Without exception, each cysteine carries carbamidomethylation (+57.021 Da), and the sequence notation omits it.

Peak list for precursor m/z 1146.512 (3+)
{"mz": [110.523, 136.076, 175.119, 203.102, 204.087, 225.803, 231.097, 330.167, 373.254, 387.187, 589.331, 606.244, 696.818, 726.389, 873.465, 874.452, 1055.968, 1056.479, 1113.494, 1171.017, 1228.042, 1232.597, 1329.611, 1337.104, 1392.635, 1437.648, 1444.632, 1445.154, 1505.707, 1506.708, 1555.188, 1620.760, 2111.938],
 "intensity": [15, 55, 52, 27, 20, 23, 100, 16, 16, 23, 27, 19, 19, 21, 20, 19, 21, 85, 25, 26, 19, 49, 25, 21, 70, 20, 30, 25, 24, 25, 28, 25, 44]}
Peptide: TEVGYSQGYLDNPTYEDICSGNTFHSEVVR (prob. 99%)
Modified residues: only the fixed ones | Monoisotopic mass: 3436.5154 Da | Intensity explained: 64% | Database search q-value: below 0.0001 | Protein match: Peptide methionine sulfoxide reductase (MSRA4, G3K2M4) | Location: 116-145 | Neutral mass: 3436.514 Da
Fragment matches:
175.12 y1
373.25 y3
589.33 y5
726.39 y6
873.47 y7
1232.60 y11
1392.64 y12
696.82 y12++
1505.71 y13
1620.76 y14
1055.97 y18++
1337.10 y23++
1444.63 y25++
231.10 b2
330.17 b3
387.19 b4
203.10 a2
606.24 internal PTYED
136.08 imm. Y
1506.71 y13 isotope

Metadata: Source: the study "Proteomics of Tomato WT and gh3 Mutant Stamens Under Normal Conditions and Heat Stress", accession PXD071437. Sample species: Solanum lycopersicum. Proteomes of tomato Micro-Tom wild type and gh3 mutant stamens are compared. Stamens from 10 mm buds were sampled under normal conditions and after 5 days of heat stress. The design tests genotype and heat effects. The sample: strain: Micro-Tom; material: stamens from 10 mm floral buds. For digestion, trypsin was used. Acquisition was done on Q Exactive.